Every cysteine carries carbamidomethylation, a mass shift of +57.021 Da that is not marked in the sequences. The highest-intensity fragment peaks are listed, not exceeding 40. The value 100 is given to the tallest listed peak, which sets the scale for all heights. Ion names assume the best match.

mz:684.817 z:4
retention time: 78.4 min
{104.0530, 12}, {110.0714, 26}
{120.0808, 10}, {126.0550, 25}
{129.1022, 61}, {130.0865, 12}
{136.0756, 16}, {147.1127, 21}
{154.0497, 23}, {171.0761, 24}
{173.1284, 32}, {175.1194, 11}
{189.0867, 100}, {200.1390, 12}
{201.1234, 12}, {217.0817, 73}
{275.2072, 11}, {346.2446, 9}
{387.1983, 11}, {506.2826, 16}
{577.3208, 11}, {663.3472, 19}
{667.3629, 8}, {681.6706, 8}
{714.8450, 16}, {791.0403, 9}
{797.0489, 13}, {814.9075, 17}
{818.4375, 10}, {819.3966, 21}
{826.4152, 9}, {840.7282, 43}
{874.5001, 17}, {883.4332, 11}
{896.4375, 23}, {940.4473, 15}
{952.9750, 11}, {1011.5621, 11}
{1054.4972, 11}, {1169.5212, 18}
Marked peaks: 104.0530 imm M, 110.0714 imm H, 129.1022 y(1)-H2O, 130.0865 y(1)-NH3, 136.0756 imm Y, 147.1127 y(1), 173.1284 int SL-CO, 189.0867 a(2), 200.1390 int AK, 201.1234 int SL, 217.0817 b(2), 275.2072 y(2), 346.2446 y(3), 506.2826 y(9)²⁺, 577.3208 y(11)²⁺, 714.8450 y(13)²⁺, 797.0489 y(21)³⁺, 814.9075 y(15)²⁺, 840.7282 y(22)³⁺, 874.5001 y(8), 896.4375 y(16)²⁺, 952.9750 y(17)²⁺, 1011.5621 y(9)
Possible sequences:
- SEMEM[Oxidation]AHLYSLCDAAHAQTEVAKK | 60%
- SEM[Oxidation]EMAHLYSLCDAAHAQTEVAKK | 35%
Localization is not certain.

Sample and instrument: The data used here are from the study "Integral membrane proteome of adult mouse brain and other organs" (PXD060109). Species: Mus musculus. Sample details: genotype: wild type; material: spleen; extract: integral membrane fraction (carbonate-extracted); time: adult. Proteins were cut into peptides with trypsin.